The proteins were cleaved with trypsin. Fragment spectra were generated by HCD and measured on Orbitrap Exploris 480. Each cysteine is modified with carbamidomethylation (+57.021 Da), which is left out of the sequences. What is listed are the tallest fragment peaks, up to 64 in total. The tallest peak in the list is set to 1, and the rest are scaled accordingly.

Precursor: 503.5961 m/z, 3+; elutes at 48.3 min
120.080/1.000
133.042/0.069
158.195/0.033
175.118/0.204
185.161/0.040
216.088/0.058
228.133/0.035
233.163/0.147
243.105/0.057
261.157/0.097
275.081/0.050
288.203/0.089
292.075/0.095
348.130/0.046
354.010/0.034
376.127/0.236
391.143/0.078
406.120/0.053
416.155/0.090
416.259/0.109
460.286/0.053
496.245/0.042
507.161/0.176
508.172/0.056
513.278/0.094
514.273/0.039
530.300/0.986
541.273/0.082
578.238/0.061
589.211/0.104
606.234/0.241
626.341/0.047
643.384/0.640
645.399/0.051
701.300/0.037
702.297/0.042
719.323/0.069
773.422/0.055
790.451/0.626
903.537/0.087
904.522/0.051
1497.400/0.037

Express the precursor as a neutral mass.
Mass (neutral) 1507.766 Da, computed as (m/z − 1.00728) × 3.

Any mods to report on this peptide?
The answer is no.

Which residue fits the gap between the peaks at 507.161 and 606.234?
The gap is 99.073, which matches valine (V), residue mass 99.068.

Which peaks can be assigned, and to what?
120.080 -> immonium F | 530.300 -> y4 | 643.384 -> y5 | 790.451 -> y6 | 606.234 -> b5 | 376.127 -> b3 | 175.118 -> y1 | 507.161 -> b4 | 233.163 -> int IF-28 | 416.259 -> y3 | 589.211 -> b5-17 | 261.157 -> int IF | 292.075 -> int CM | 513.278 -> y4-17 | 288.203 -> y2 | 903.537 -> y7 | 391.143 -> int CMV | 133.042 -> immonium C(cam) | 719.323 -> b6 | 578.238 -> a5 | 243.105 -> int NQ | 773.422 -> y6-17 | 406.120 -> int NCM | 275.081 -> int NC | 348.130 -> a3 | 702.297 -> b6-17 | 701.300 -> b6-18 | 228.133 -> int IN

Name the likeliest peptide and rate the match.
#1 TNCMVIFINQIR: 99%

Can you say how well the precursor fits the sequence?
Theoretical m/z = 503.5953, thus error = +1.7 ppm.

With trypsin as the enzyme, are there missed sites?
Missed cleavages: none.